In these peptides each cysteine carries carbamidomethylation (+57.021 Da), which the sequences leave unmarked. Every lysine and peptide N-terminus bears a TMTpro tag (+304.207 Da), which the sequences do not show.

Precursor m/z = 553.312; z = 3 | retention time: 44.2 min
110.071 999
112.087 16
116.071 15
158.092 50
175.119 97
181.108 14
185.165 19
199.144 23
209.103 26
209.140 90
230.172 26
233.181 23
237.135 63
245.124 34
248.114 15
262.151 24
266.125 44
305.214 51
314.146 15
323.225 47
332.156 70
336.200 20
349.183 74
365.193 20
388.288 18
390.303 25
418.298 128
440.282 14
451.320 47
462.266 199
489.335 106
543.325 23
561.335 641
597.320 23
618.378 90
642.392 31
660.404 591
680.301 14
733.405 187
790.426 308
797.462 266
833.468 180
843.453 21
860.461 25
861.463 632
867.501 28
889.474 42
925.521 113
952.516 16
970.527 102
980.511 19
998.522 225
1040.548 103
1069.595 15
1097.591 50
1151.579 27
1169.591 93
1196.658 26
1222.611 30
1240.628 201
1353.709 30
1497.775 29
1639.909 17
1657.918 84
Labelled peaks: 175.12 -> y1; 262.15 -> y2; 349.18 -> y3; 462.27 -> y4; 561.34 -> y5; 660.40 -> y6; 797.46 -> y7; 925.52 -> y9; 1040.55 -> y10; 1169.59 -> y11; 1240.63 -> y12; 418.30 -> b1; 489.34 -> b2; 618.38 -> b3; 733.41 -> b4; 790.43 -> b5; 861.46 -> b6; 998.52 -> b7; 1097.59 -> b8; 1196.66 -> b9; 158.09 -> y1-NH3; 245.12 -> y2-NH3; 332.16 -> y3-NH3; 543.33 -> y5-H2O; 642.39 -> y6-H2O; 1151.58 -> y11-H2O; 1222.61 -> y12-H2O; 843.45 -> b6-H2O; 980.51 -> b7-H2O; 390.30 -> a1; 833.47 -> a6; 970.53 -> a7; 1069.60 -> a8; 1657.92 -> precursor; 181.11 -> int AH-CO; 199.14 -> int VV; 209.10 -> int AH; 209.14 -> int HV-CO; 237.14 -> int HV; 266.13 -> int GAH; 365.19 -> int GAHV; 110.07 -> immonium H; 112.09 -> immonium R-NH3; 305.21 -> tag ion
Possible sequences: {"LAEDGAHVVISSR": "99%"}
Chemical formula: C65[13C]7H121N19[15N]2O23 | Theoretical neutral mass: 1656.9120 Da | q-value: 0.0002 | Protein: Dehydrogenase/reductase SDR family member 4 (Dhrs4, Q8VID1) | Protein's organism: Rattus norvegicus | Order not fixed by the main ion series: none

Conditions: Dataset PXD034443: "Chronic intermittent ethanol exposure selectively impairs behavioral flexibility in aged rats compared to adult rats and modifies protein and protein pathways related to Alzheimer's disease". Derived from Rattus norvegicus. Conditions of this sample: material: hippocampus; time: aged (70 weeks old at start); tmt mix: ethanol gavage and water gavage rats; fraction: 20. Proteins were subjected to digestion with trypsin. Instrument | Q Exactive HF.